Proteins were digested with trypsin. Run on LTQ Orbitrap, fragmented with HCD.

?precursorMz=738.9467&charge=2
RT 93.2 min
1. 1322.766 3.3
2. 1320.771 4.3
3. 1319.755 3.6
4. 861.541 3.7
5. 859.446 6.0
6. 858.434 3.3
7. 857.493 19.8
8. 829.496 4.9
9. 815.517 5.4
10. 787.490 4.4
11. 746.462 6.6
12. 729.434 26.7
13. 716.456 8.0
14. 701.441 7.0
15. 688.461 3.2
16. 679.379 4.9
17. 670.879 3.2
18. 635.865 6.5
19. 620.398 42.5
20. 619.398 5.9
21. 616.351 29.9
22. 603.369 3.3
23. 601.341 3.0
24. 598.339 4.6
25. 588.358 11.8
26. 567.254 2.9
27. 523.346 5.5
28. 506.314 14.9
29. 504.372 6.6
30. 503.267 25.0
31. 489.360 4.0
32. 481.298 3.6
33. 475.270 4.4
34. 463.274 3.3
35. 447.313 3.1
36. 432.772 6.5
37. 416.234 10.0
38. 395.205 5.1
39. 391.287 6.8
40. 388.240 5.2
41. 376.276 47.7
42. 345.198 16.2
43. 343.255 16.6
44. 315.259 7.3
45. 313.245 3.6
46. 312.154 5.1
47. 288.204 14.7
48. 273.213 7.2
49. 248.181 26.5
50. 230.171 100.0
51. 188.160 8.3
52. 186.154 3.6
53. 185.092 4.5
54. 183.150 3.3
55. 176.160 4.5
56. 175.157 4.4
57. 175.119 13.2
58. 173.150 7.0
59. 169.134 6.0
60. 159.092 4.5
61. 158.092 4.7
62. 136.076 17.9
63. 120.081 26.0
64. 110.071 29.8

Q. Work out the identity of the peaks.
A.
  230.17 cleaved tag
  376.28 y1+
  620.40 y3+
  616.35 b4+
  729.43 b5+
  120.08 imm(F)
  503.27 b3+
  857.49 b6+
  345.20 b1+
  506.31 y2-NH3+
  588.36 a4+
  416.23 b2+
  701.44 a5+
  523.35 y2+
  388.24 a2+
  829.50 a6+
  598.34 b4-H2O+
  475.27 a3+
  861.54 y5+
  603.37 y3-NH3+

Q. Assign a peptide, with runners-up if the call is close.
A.
- [TMT6plex]-DASLLQPFK[TMT6plex] - 0.99

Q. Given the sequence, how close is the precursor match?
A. Theoretical m/z 738.9450; mass error +2.4 ppm.